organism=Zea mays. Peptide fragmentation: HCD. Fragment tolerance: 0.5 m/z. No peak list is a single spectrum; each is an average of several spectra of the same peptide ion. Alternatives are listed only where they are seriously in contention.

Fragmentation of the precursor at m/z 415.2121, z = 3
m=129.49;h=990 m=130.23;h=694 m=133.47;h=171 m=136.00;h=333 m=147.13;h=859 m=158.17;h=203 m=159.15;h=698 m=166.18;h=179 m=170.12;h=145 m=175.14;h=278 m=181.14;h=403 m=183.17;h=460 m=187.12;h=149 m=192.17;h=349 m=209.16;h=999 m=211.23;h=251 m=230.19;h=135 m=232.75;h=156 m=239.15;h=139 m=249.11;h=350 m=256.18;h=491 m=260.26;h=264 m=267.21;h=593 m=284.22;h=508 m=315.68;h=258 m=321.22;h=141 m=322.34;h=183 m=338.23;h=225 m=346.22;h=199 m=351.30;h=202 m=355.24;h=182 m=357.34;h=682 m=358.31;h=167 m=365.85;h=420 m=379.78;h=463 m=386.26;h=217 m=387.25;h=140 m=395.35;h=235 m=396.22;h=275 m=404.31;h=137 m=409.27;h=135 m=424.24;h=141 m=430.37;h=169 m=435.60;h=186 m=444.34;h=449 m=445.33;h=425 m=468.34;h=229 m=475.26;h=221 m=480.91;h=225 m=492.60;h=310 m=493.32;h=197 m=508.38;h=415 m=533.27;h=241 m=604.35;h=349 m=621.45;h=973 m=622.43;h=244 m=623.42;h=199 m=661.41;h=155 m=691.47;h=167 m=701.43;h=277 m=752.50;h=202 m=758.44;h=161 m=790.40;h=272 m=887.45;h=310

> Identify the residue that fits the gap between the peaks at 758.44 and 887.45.
gap=129.01; residue=glutamate (E); residue mass=129.04

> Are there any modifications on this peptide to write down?
No.

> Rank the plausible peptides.
PWAHEHEPLK
Certainty: 0.99

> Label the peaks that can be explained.
147.13: y1 | 159.15: immonium W | 256.18: a2 | 260.26: y2 | 284.22: b2 | 321.22: y8³⁺ | 355.24: b3 | 357.34: y3 | 358.31: y3 M+1 | 379.78: b6²⁺ | 409.27: prec-H2O³⁺ | 444.34: b7²⁺ | 468.34: y4-H2O | 480.91: y8²⁺ | 492.60: b8²⁺ | 621.45: b5 | 622.43: b5 M+1 | 752.50: y6 | 758.44: b6 | 887.45: b7